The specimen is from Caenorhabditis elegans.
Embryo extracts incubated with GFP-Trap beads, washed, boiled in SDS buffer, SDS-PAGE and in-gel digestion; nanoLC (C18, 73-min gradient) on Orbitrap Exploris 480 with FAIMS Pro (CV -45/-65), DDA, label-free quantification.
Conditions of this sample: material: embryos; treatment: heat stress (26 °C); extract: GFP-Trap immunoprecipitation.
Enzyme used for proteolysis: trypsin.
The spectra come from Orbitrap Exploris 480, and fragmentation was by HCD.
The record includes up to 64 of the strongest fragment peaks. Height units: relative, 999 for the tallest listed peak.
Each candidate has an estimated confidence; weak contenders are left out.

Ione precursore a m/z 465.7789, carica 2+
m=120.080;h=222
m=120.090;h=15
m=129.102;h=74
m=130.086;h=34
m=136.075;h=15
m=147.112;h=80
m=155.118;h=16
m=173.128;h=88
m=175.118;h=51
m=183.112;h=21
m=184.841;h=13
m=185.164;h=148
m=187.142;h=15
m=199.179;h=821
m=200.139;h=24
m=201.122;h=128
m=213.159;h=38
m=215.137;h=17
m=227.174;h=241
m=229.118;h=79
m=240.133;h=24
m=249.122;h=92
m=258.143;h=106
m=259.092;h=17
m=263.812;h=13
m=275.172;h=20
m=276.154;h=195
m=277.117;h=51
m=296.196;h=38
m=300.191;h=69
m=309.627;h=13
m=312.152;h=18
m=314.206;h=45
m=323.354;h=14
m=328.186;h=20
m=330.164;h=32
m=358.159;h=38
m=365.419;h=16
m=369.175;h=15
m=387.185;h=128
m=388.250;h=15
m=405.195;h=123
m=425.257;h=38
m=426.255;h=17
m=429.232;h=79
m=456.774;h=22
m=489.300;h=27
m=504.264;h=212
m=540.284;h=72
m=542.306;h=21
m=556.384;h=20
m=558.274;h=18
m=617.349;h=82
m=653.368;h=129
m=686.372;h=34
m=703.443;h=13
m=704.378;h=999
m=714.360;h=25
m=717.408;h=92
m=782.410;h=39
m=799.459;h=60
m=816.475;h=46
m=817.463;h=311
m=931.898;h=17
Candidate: ILSIVEEK, 99%
Formula: C42H75N9O14
Monoisotopic mass: 929.5433 Da
Error: -0.1 ppm
Protein's organism: Caenorhabditis elegans
Order not shown by the fragments: none
Explained peaks: y6 (704.38); a2 (199.18); y7 (817.46); b2 (227.17); y4 (504.26); y2 (276.15); int IV-CO (185.16); y3-H2O (387.19); int LS (201.12); y3 (405.20); y2-H2O (258.14); int LS-CO (173.13); y5 (617.35); y1 (147.11); int VE (229.12); int SIVE (429.23); y1-H2O (129.10); int SIV (300.19); y7-H2O (799.46); b3 (314.21); b3-H2O (296.20); int IV (213.16); int VEE (358.16); y6-H2O (686.37); y1-NH3 (130.09); precursor-H2O(2+) (456.77); int LS-H2O (183.11); int EE (259.09)